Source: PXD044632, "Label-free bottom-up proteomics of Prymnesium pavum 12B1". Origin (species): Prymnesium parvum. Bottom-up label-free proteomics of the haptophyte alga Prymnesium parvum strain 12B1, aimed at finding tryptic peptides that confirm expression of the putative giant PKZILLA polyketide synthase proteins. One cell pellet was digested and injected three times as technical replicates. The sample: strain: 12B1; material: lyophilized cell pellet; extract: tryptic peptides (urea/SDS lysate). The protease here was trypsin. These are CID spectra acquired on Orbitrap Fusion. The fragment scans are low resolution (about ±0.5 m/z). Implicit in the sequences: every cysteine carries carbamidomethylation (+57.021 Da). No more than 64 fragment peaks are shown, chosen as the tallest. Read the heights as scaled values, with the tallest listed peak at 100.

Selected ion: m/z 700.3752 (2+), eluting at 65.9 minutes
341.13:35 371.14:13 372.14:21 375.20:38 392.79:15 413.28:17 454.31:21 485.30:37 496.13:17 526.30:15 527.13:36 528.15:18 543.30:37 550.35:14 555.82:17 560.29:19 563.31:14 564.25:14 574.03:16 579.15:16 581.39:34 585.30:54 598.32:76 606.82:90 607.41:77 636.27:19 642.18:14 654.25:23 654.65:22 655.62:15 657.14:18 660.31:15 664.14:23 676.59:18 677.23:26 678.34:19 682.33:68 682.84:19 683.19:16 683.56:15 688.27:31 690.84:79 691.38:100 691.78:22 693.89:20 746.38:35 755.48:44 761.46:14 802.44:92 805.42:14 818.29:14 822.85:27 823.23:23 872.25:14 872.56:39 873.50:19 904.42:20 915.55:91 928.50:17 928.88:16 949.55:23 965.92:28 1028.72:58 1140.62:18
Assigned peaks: 691.38: p-H2O²⁺; 802.44: y7; 915.55: y8; 598.32: b6; 1028.72: y9; 485.30: b5; 581.39: b6-NH3; 688.27: y6; 372.14: b4; 1140.62: b11
Sequence: GSNLLINNEGQLK
Probability: 0.99
Modified residues: none; Formula: C59H102N18O21; Monoisotopic mass: 1398.7467 Da; Error: -7.7 ppm; Bond coverage: 5 of 12; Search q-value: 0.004; Source protein: Protein kinase domain-containing protein (AB1Y20_012456, A0AB34IIK1); Protein positions: 210-222; Protein's organism: Prymnesium parvum